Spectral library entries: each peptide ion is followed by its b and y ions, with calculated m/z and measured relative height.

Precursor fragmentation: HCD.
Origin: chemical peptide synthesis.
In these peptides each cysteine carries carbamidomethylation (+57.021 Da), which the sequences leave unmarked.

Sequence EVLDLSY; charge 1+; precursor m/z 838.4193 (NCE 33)
182.081 6 y1
229.118 100 b2
269.113 21 y2
342.202 23 b3
382.197 4 y3
457.229 49 b4
570.313 6 b5

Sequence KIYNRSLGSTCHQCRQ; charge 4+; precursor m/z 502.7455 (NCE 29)
147.076 7 y1
296.137 1 y4 2+
364.666 7 y5 2+
444.682 1 y6 2+
463.208 10 y3
473.238 4 b12 3+
515.925 4 b13 3+
535.244 7 y13 3+
560.809 3 b10 2+
567.232 6 y9 2+
589.599 100 y14 3+
591.267 18 y4
623.774 3 y10 2+
627.293 97 y15 3+
640.824 4 b11 2+
667.290 4 y11 2+
709.354 4 b12 2+
728.326 6 y5

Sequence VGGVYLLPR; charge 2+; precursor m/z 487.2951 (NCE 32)
157.097 17 b2
175.119 12 y1
214.119 41 b3
272.172 18 y2
313.187 5 b4
331.205 2 y5 2+
385.256 23 y3
498.340 37 y4
661.403 100 y5
760.472 6 y6
817.493 29 y7
874.515 74 y8

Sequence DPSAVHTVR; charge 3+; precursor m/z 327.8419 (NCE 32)
175.119 47 y1
213.087 4 b2
256.651 82 y4 2+
274.187 23 y2
300.119 1 b3
306.185 25 y5 2+
341.703 9 y6 2+
375.235 100 y3
385.219 26 y7 2+
512.294 91 y4
611.362 28 y5
682.399 8 y6
769.432 13 y7

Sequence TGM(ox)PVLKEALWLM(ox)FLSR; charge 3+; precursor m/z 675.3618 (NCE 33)
159.076 32 b2
175.119 21 y1
262.151 31 y2
306.112 41 b3
335.173 3 y5 2+
375.235 28 y3
391.715 10 y6 2+
403.165 2 b4
436.731 3 b8 2+
472.250 6 b9 2+
484.755 8 y7 2+
502.233 18 b5
522.303 83 y4
528.792 4 b10 2+
615.317 21 b6
621.831 4 b11 2+
669.339 100 y5
678.373 4 b12 2+
705.384 13 y11 2+
743.412 4 b7
751.891 2 b13 2+
761.926 15 y12 2+
782.423 83 y6
811.460 3 y13 2+
859.987 44 y14 2+
872.455 5 b8
933.504 2 y15 2+
943.492 19 b9
968.502 59 y7
1056.576 25 b10
1081.586 19 y8
1152.623 19 y9
1242.655 6 b11
1281.666 26 y10
1409.761 11 y11
1522.845 5 y12

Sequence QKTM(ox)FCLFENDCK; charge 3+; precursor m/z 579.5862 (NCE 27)
147.113 5 y1
307.143 27 y2
326.660 7 b5 2+
406.666 24 y6 2+
422.170 6 y3
463.217 10 b7 2+
505.244 4 b4
536.213 31 y4
543.223 3 y8 2+
652.312 7 b5
665.256 66 y5
740.799 2 y11 2+
804.846 4 y12 2+
812.324 100 y6
925.427 43 b7
1085.439 4 y8
1232.507 1 y9

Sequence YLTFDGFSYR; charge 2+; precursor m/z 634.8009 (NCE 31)
175.119 4 y1
277.155 29 b2
338.182 2 y2
378.202 7 b3
425.214 6 y3
446.203 2 y7 2+
572.283 4 y4
629.304 44 y5
744.331 45 y6
891.400 37 y7
992.447 100 y8
1105.531 9 y9

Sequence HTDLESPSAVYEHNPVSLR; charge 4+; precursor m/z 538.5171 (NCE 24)
175.119 3 y1
239.114 4 b2
286.182 3 y5 2+
298.637 5 b5 2+
342.153 9 b6 2+
354.141 5 b3
375.235 8 y3
411.733 5 y7 2+
434.196 2 b8 2+
467.225 23 b4
476.254 5 y8 2+
490.256 100 y13 3+
519.267 15 y14 3+
557.786 37 y9 2+
571.356 23 y5
596.267 51 b5
607.320 35 y10 2+
642.838 33 y11 2+
665.302 27 b12 2+
683.299 46 b6
685.399 6 y6
686.354 51 y12 2+
734.881 62 y13 2+
778.397 14 y14 2+
822.458 4 y7
842.918 2 y15 2+
867.384 4 b8
938.421 5 b9
951.501 2 y8
1114.564 2 y9

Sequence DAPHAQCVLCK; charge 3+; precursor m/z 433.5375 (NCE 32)
147.113 47 y1
187.071 43 b2
210.617 2 y3 2+
284.124 1 b3
307.143 100 y2
310.643 2 b6 2+
340.167 2 y5 2+
420.228 73 y3
421.183 4 b4
492.220 9 b5
508.244 75 y8 2+
519.296 27 y4
556.771 50 y9 2+
592.289 3 y10 2+
620.279 10 b6
679.327 21 y5
780.309 4 b7
807.385 16 y6
878.422 48 y7
1015.481 7 y8

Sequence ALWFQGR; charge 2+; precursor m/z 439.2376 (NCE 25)
175.119 2 y1
185.128 21 b2
232.140 6 y2
347.177 28 y5 2+
360.199 23 y3
371.208 6 b3
403.719 3 y6 2+
507.267 69 y4
693.347 100 y5
806.431 2 y6

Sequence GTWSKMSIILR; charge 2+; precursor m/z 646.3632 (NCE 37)
159.076 9 b2
175.119 37 y1
288.203 7 y2
345.156 4 b3
401.287 11 y3
430.773 9 y7 2+
432.188 3 b4
474.289 4 y8 2+
514.371 10 y4
559.307 2 b10 2+
567.329 8 y9 2+
601.403 57 y5
732.444 100 y6
778.355 3 b7
860.539 50 y7
891.439 3 b8
947.571 84 y8
1133.650 14 y9

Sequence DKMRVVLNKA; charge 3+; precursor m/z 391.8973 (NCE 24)
218.150 7 y2
244.129 4 b2
266.139 4 b4 2+
315.673 7 b5 2+
365.207 11 b6 2+
400.261 7 y7 2+
421.749 11 b7 2+
445.277 11 y4
465.781 100 y8 2+
478.771 11 b8 2+
529.829 7 y9 2+
542.818 11 b9 2+

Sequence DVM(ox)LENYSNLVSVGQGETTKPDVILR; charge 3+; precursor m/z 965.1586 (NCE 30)
175.119 10 y1
215.103 21 b2
288.203 5 y2
362.138 100 b3
401.287 8 y3
475.222 19 b4
500.355 19 y4
521.816 2 y9 2+
604.265 13 b5
614.848 8 y11 2+
678.878 5 y12 2+
707.388 33 y13 2+
712.435 56 y6
718.308 4 b6
756.923 11 y14 2+
800.439 46 y15 2+
840.530 12 y7
849.973 26 y16 2+
881.371 10 b7
906.515 12 y17 2+
941.578 12 y8
963.536 14 y18 2+
1007.052 37 y19 2+
1042.625 12 y9
1088.584 16 y20 2+
1145.605 25 y21 2+
1171.668 5 y10
1195.530 4 b10
1210.127 20 y22 2+
1228.690 21 y11
1266.669 15 y23 2+
1356.748 7 y12
1413.770 34 y13
1512.838 4 y14
1599.870 15 y15
1698.938 4 y16

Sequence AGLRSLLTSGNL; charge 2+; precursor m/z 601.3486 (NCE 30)
129.066 4 b2
132.102 13 y1
242.150 4 b3
246.145 24 y2
303.166 11 y3
356.229 2 b7 2+
390.198 9 y4
398.251 11 b4
406.753 9 b8 2+
450.269 4 b9 2+
478.780 5 b10 2+
485.283 5 b5
491.246 10 y5
535.801 6 b11 2+
598.367 31 b6
711.451 100 b7
812.499 67 b8
899.531 32 b9
956.552 61 b10
1070.595 31 b11